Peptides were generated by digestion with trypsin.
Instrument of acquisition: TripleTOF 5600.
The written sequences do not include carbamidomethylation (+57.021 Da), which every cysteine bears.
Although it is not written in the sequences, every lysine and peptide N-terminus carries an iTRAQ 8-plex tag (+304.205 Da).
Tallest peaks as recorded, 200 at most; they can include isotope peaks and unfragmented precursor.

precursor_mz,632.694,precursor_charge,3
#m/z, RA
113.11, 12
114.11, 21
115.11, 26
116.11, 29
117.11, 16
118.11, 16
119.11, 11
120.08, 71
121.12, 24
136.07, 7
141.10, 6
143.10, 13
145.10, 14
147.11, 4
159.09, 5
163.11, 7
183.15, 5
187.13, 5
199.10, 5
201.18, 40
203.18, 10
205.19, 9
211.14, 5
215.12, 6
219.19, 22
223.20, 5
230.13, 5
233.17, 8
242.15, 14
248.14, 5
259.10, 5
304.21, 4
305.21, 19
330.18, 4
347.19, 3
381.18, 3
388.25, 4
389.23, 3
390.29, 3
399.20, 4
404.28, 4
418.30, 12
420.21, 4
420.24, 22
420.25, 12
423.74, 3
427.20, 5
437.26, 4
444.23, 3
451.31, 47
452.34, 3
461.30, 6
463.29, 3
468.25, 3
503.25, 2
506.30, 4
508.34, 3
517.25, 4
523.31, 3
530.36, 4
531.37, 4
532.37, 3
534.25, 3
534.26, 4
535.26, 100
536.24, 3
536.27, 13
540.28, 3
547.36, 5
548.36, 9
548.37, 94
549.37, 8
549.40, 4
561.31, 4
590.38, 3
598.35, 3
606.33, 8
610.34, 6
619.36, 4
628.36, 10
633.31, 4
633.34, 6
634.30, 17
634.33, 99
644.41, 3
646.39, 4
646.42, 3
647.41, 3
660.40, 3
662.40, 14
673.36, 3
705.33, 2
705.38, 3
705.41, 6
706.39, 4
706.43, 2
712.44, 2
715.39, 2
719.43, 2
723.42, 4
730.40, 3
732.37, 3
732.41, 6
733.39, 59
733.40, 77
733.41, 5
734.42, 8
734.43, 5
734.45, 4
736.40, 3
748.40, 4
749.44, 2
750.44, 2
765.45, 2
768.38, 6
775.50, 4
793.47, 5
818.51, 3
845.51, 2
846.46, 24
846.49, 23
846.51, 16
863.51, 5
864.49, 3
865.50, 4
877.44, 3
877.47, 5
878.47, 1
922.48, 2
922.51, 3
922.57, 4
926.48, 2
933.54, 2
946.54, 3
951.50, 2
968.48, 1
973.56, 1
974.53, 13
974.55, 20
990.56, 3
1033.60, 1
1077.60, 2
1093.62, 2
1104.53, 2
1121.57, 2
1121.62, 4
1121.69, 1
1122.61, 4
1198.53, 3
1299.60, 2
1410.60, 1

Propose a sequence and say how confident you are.
DDVVIQFLNPK (prob. 99%)

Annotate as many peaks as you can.
| m/z | ion |
|---|---|
| 451.31 | y1 |
| 548.37 | y2 |
| 662.40 | y3 |
| 775.50 | y4 |
| 388.25 | y4++ |
| 922.57 | y5 |
| 420.24 | b1 |
| 535.26 | b2 |
| 634.33 | b3 |
| 733.40 | b4 |
| 846.49 | b5 |
| 974.55 | b6 |
| 1121.62 | b7 |
| 530.36 | y2-H2O |
| 1033.60 | y6-NH3 |
| 517.25 | b2-H2O |
| 715.39 | b4-H2O |
| 606.33 | a3 |
| 705.41 | a4 |
| 1093.62 | a7 |
| 242.15 | internal-IQ |
| 305.21 | intact tag |
| 113.11 | tag reporter |
| 114.11 | tag reporter |
| 115.11 | tag reporter |
| 116.11 | tag reporter |
| 117.11 | tag reporter |
| 118.11 | tag reporter |
| 119.11 | tag reporter |
| 121.12 | tag reporter |
| 536.27 | b2 13C |
| 549.37 | y2 13C |

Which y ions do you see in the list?
y1, y2, y3, y4 and y5.

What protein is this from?
Nascent polypeptide-associated complex subunit beta (Ahy_A03g016874, A0A445E4V3), residues 62 to 72; number of other genes with the same peptide: 3.

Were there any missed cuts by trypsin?
Missed cleavages: none.

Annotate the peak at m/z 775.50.
The signal at m/z 775.50 is annotated y4: the last 4 residues (LNPK), charge 1+.